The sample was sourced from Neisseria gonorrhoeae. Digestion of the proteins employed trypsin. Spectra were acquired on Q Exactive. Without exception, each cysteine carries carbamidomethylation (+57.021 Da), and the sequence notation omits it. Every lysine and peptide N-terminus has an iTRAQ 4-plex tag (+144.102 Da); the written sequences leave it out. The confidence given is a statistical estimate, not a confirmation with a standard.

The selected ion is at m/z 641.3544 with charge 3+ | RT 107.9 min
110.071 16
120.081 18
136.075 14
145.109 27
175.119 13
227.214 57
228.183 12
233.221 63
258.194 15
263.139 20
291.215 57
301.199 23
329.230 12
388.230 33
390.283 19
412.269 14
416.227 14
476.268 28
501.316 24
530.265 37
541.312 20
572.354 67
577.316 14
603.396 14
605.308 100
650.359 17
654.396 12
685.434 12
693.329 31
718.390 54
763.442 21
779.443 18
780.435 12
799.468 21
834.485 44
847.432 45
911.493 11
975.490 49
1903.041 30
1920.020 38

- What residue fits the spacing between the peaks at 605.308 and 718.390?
  They sit 113.082 apart, and that matches leucine or isoleucine (L/I) (residue mass 113.084).

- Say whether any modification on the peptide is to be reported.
  Yes, specifically oxidation on M3.

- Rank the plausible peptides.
  LAM(ox)ELEQIALKDPF
How sure: 99%

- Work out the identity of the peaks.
  263.139 [y2]; 650.359 [y4]; 763.442 [y5]; 834.485 [y6]; 258.194 [b1]; 329.230 [b2]; 476.268 [b3]; 605.308 [b4]; 718.390 [b5]; 847.432 [b6]; 975.490 [b7]; 412.269 [b3-CH4SO]; 541.312 [b4-CH4SO]; 654.396 [b5-CH4SO]; 911.493 [b7-CH4SO]; 577.316 [a4]; 501.316 [int LKD]; 572.354 [int ALKD]; 120.081 [imm. F]; 145.109 [intact tag]

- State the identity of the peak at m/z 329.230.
  Identity of m/z 329.230: b2 - the first 2 residues (LA), charge 1+.

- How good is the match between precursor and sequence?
  The m/z should be 641.3564 in theory, so the error is -3.1 ppm.